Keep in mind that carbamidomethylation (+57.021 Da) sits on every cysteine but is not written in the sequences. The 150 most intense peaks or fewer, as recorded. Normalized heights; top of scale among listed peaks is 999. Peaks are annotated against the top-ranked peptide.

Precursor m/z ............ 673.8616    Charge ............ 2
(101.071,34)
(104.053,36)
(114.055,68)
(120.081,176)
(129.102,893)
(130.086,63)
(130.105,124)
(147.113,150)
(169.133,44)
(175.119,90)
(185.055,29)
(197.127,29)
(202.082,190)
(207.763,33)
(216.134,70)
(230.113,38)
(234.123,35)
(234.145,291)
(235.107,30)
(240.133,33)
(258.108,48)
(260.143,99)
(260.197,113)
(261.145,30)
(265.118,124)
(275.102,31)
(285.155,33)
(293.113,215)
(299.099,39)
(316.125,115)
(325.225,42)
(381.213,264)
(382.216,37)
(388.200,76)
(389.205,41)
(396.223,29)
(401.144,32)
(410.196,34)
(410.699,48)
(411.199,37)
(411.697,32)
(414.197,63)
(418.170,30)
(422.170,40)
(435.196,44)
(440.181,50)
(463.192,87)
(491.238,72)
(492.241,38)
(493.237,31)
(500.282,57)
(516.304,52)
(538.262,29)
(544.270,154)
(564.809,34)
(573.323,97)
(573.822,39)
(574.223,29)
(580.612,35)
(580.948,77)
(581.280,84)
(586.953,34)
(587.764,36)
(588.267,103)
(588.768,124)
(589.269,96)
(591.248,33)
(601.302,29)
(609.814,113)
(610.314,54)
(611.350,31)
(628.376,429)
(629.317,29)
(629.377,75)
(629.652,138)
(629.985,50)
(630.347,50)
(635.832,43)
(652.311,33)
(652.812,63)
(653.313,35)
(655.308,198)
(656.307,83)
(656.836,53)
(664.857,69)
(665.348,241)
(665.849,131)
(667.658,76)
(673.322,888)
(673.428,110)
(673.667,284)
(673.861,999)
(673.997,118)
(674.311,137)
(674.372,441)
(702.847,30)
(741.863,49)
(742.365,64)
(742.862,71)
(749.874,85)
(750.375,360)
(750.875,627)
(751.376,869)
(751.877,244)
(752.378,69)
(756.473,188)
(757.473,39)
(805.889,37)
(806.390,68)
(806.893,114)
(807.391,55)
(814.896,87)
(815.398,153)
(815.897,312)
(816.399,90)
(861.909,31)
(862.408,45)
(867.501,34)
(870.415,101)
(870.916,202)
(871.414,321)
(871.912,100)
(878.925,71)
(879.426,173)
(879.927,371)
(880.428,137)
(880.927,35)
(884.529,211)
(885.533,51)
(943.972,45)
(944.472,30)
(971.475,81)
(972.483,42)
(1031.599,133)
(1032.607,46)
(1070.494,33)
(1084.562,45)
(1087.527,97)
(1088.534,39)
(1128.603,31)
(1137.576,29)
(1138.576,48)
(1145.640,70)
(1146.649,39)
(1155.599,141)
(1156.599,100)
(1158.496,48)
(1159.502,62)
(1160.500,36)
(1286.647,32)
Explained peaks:
147.11 y1 +K
260.20 y2 +I
628.38 y5 +PRN[Deamidated]
756.47 y6 +K
884.53 y7 +Q
1031.60 y8 +F
516.30 y8²⁺
1145.64 y9 +N
573.32 y9²⁺
630.35 y10²⁺ +N
202.08 b2 +SN
316.13 b3 +N
463.19 b4 +F
591.25 b5 +Q
1087.53 b9
544.27 b9²⁺
129.10 y1-H2O
130.09 y1-NH3
611.35 y5-NH3
867.50 y7-NH3
564.81 y9-NH3²⁺
185.06 b2-NH3
299.10 b3-NH3
574.22 b5-NH3
1070.49 b9-NH3
435.20 a4
664.86 parent-H2O²⁺
665.35 parent-NH3²⁺
673.86 parent²⁺
101.07 imm(Q)
120.08 imm(F)
130.11 y1-H2O isotope
573.82 y9²⁺ isotope
629.38 y5 isotope
665.85 parent-NH3²⁺ isotope
757.47 y6 isotope
885.53 y7 isotope
1032.61 y8 isotope
1088.53 b9 isotope
1146.65 y9 isotope
Likeliest peptide: SNNFQKPRN[Deamidated]IK, 95%
Calculated monoisotopic mass: 1345.7102 Da
Bonds covered: 8 of 10
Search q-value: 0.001
From protein: Myosin-6 (MYH6, P13533)
Location: 561-571
Organism: Homo sapiens
Measured neutral mass: 1345.709 Da
Order not shown by the fragments: P7-N9

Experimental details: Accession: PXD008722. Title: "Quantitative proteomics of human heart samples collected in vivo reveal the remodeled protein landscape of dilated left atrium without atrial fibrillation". Sampled organism(s): Homo sapiens. Experimental condition: material: right atrium biopsy; clinical group: mitral valve regurgitation; fraction: 2. Digestion protease: trypsin. Which instrument and fragmentation? Q Exactive and HCD.